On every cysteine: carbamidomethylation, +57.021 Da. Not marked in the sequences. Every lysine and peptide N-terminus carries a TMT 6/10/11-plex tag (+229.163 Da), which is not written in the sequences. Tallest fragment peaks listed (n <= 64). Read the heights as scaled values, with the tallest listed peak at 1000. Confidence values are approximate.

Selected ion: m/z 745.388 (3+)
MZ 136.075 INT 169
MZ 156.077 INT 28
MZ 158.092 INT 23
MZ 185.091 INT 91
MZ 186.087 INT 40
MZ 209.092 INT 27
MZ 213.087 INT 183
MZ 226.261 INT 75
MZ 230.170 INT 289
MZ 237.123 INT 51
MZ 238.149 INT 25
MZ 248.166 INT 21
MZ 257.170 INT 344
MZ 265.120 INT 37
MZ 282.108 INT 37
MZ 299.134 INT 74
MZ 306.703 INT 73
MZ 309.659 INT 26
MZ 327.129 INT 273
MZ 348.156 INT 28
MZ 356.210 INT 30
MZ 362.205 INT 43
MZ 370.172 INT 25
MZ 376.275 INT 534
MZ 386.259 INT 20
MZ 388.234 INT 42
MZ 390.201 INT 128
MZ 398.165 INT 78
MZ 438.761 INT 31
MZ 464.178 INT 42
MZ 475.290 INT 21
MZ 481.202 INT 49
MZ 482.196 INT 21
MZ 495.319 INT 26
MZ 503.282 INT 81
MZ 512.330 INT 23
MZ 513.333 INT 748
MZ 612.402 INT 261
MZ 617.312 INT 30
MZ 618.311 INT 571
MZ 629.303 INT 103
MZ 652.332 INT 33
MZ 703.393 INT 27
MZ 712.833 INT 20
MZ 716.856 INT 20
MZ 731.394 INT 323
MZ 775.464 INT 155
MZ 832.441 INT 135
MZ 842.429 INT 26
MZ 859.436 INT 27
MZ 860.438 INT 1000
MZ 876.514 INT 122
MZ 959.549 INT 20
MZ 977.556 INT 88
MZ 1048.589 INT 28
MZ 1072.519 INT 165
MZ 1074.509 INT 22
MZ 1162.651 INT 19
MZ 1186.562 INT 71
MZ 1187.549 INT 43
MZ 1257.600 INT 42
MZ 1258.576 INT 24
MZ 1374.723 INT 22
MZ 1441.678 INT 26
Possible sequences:
1. CIDLEPDNATTYVHK (prob. 99%)
Mods: only the fixed ones
Calculated monoisotopic mass: 2233.1455 Da
From protein: Mitochondrial import receptor subunit TOM70 (TOMM70, O94826)
Residues: 502-516
Protein's organism: Homo sapiens
Fragment matches: [(136.075, "immonium Y"), (158.092, "int. NA-CO"), (185.091, "int. PD-CO"), (186.087, "int. NA"), (213.087, "int. PD"), (230.170, "whole tag"), (237.123, "int. TY-CO"), (257.170, "y2++"), (265.120, "int. TY"), (306.703, "y3++"), (327.129, "int. PDN"), (362.205, "a1"), (376.275, "y1"), (388.234, "y4++"), (390.201, "b1"), (398.165, "int. PDNA"), (438.761, "y5++"), (475.290, "a2"), (495.319, "y2-H2O"), (503.282, "b2"), (513.333, "y2"), (612.402, "y3"), (618.311, "b3"), (731.394, "b4"), (775.464, "y4"), (832.441, "a5"), (842.429, "b5-H2O"), (860.438, "b5"), (876.514, "y5"), (959.549, "y6-H2O"), (977.556, "y6"), (1048.589, "y7"), (1072.519, "b7"), (1162.651, "y8"), (1186.562, "b8"), (1257.600, "b9"), (1374.723, "y10"), (1441.678, "b11-H2O")]

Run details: The sample was obtained from Homo sapiens. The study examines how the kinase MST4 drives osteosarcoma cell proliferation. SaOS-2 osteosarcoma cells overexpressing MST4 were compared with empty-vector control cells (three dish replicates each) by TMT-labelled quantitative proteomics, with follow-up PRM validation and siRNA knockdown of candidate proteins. Recorded for this sample: strain: SaOS-2; material: osteosarcoma cells; tmt mix: MST4 overexpression and empty vector control, three replicates each. Cleaved with trypsin. Measured on Orbitrap Fusion (HCD).